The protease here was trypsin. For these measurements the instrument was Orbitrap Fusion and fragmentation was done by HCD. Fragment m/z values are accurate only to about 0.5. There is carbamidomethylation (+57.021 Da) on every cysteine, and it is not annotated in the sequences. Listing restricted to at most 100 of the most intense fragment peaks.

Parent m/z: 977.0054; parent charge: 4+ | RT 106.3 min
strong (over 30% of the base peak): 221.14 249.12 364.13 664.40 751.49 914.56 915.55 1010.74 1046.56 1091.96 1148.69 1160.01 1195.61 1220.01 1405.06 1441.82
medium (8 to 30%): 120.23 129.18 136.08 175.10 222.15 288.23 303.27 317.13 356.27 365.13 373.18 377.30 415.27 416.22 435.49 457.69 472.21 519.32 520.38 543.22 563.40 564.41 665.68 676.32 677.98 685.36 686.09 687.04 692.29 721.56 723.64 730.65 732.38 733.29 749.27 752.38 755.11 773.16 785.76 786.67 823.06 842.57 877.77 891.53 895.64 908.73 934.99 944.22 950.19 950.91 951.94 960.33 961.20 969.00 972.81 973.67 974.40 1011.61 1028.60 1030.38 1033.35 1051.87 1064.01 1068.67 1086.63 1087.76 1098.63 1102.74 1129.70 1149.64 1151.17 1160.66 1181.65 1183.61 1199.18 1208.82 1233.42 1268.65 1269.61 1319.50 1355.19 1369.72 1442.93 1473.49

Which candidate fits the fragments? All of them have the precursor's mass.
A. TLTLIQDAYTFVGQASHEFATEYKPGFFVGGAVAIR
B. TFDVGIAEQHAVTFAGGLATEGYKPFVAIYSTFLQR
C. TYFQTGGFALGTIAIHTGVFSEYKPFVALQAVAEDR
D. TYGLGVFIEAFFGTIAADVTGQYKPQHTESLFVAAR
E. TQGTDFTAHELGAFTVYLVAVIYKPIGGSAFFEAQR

Final answer: B, TFDVGIAEQHAVTFAGGLATEGYKPFVAIYSTFLQR. b and y ions matched to peaks: 13 for A, 35 for B, 8 for C, 12 for D and 13 for E.

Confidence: confident, 99%
Ion assignments:
m/z 120.23: imm(F)
m/z 136.08: imm(Y)
m/z 175.10: y1
m/z 221.14: a2
m/z 249.12: b2
m/z 303.27: y2
m/z 364.13: b3
m/z 365.13: b3 13C
m/z 416.22: y3
m/z 520.38: b5
m/z 563.40: y4
m/z 664.40: y5
m/z 685.36: b13++
m/z 721.56: y12++
m/z 751.49: y6
m/z 752.38: y6 13C
m/z 823.06: b16++
m/z 895.64: y15++
m/z 914.56: y7
m/z 915.55: y7 13C
m/z 972.81: p-H2O++++
m/z 1010.74: y17++
m/z 1091.96: y30+++
m/z 1098.63: y9
m/z 1102.74: y19++
m/z 1148.69: y32+++
m/z 1160.01: y21++
m/z 1195.61: y22++
m/z 1220.01: y34+++
m/z 1268.65: b12 or y23++
m/z 1319.50: y24++
m/z 1369.72: b13
m/z 1441.82: y12
m/z 1442.93: y12 13C